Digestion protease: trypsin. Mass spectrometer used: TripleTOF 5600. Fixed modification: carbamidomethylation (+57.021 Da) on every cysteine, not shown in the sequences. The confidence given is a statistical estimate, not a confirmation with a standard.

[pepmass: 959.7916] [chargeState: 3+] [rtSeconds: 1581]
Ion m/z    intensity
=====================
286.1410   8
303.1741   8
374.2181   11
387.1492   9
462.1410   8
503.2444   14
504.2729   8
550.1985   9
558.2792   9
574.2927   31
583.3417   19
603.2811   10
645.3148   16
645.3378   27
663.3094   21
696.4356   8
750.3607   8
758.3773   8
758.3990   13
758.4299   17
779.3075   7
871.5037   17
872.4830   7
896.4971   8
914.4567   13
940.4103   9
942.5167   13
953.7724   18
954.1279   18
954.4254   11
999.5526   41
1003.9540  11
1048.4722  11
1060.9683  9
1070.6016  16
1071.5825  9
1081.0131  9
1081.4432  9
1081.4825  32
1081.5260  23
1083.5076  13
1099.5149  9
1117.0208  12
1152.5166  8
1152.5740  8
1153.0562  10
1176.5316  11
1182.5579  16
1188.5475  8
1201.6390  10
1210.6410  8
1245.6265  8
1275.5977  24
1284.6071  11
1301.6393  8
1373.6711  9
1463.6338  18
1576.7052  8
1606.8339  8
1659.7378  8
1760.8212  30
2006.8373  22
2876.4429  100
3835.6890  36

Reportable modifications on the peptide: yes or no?
No reportable modification.

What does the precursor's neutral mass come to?
2876.353 Da; that is (m/z − 1.00728) times 3.

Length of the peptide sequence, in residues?
Peptide length = 27 residues.

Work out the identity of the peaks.
999.5526	y11
574.2927	y6
645.3378	y7
1275.5977	b11
2006.8373	b18
953.7724	prec-H2O+++
954.1279	prec-NH3+++
758.4299	y8
871.5037	y9
1070.6016	y12
503.2444	y5
942.5167	y10
1117.0208	b20++
1176.5316	b10
1284.6071	y14-NH3
1003.9540	b18++
1048.4722	b9
374.2181	y4
1373.6711	y26-H2O++
462.1410	int WDC
286.1410	y3-NH3
1152.5166	b21++
1301.6393	y14
303.1741	y3
1576.7052	b13

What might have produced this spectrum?
LDAYYEHGVQVWDCAAGALIAAEAGAR
Reliability: 99%
Other candidates: none

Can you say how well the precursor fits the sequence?
The calculated m/z equals 959.7923; accordingly, the error equals -0.8 ppm.

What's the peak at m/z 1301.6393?
What appears at m/z 1301.6393 is y14, namely the last 14 residues (CAAGALIAAEAGAR), charge 1+.

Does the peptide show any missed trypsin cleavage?
No.

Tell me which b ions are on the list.
b9, b10, b11, b13, b18, b20 and b21.